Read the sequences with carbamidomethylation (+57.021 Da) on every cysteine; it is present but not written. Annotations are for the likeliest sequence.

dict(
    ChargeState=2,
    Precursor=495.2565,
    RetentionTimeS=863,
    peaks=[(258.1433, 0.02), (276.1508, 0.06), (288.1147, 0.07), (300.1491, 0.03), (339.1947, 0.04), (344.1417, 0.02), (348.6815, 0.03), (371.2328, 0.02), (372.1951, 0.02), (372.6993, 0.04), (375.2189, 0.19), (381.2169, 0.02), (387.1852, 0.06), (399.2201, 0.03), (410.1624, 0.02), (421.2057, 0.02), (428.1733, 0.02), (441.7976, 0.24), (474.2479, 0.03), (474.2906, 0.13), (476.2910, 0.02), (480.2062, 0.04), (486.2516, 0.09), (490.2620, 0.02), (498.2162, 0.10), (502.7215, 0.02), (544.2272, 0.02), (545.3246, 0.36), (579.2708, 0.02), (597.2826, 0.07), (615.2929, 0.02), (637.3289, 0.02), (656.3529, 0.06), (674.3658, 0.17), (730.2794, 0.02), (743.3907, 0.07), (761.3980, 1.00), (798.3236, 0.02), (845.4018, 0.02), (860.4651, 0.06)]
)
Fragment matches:
- 276.1508: y2
- 375.2189: y3
- 474.2906: y4
- 545.3246: y5
- 674.3658: y6
- 761.3980: y7
- 860.4651: y8
- 615.2929: b6
- 258.1433: y2-H2O
- 656.3529: y6-H2O
- 743.3907: y7-H2O
- 372.1951: y7-H2O++
- 498.2162: b5-H2O
- 597.2826: b6-H2O
- 486.2516: precursor-H2O++
- 288.1147: int SEA
- 387.1852: int VSEA
- 399.2201: int EAVV
Sequences that fit: {"EVSEAVVEK": "99%"}
PTMs: none | Chemical formula: C42H72N10O17 | Calculated monoisotopic mass: 988.5077 Da | Explained intensity: 78% | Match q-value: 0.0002 | From protein: Basement membrane-specific heparan sulfate proteoglycan core protein (Hspg2, Q05793) | Protein positions: 110-118 | Stretches of unproven order: E8-K9

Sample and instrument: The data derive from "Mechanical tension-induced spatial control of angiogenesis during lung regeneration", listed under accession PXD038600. Sample: Mus musculus. Experimental condition: strain: C57BL/6; material: lung; extract: extracellular matrix. Protein digestion was performed with trypsin. Recorded on Q Exactive HF.